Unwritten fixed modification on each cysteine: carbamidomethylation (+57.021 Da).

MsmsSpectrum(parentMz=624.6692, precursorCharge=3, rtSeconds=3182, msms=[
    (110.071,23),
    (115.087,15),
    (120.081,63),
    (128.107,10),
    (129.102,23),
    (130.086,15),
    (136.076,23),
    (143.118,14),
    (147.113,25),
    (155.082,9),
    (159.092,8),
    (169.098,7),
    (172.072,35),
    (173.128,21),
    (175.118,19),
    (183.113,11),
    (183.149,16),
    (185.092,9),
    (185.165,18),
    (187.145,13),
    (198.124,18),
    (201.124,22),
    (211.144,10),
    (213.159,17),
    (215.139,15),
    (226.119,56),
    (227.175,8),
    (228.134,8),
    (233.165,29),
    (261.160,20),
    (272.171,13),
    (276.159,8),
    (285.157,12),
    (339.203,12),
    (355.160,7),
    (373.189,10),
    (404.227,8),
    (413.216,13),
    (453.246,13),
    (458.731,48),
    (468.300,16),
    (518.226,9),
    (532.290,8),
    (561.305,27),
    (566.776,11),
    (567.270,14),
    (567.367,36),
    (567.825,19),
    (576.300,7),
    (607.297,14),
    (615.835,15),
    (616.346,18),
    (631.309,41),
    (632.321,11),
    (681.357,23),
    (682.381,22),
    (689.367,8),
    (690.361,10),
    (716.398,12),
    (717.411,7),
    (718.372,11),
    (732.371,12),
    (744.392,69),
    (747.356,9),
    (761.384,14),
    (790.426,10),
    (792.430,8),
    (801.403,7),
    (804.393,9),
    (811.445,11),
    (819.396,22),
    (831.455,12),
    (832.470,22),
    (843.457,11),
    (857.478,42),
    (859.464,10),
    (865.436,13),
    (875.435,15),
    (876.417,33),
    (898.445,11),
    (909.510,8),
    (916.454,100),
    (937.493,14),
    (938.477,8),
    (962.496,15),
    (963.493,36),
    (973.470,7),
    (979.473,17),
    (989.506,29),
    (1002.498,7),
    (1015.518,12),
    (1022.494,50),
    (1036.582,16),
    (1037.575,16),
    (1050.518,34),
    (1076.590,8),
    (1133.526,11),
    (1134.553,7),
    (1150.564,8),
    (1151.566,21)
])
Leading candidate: LPAGEYIIVPSTFEAHK
Assignment confidence: firm
Alternatives: none close
Theoretical neutral mass: 1870.9829 Da; Precursor error: +1.5 ppm; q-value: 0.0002
Fragment ions: 110.071 -> H immonium | 120.081 -> F immonium | 129.102 -> y1-H2O+ | 130.086 -> y1-NH3+ | 136.076 -> Y immonium | 147.113 -> y1+ | 183.149 -> a2+ | 211.144 -> b2+ | 226.119 -> internal PAG | 339.203 -> b4+ | 355.160 -> internal PAGE | 458.731 -> y8++ | 518.226 -> internal PAGEY | 631.309 -> b6+ | 716.398 -> a7+ | 732.371 -> y6+ | 744.392 -> b7+ | 819.396 -> y7+ | 857.478 -> b8+ | 898.445 -> y8-H2O+ | 916.454 -> y8+ | 1015.518 -> y9+

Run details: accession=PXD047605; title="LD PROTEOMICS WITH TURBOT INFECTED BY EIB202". Biological source: Scophthalmus maximus. Sample conditions: material: liver lipid droplets; time: 48 hours post-injection; treatment: PBS injection (control). Proteins were proteolysed with trypsin. Instrument used: Q Exactive HF. Fragmentation used: HCD.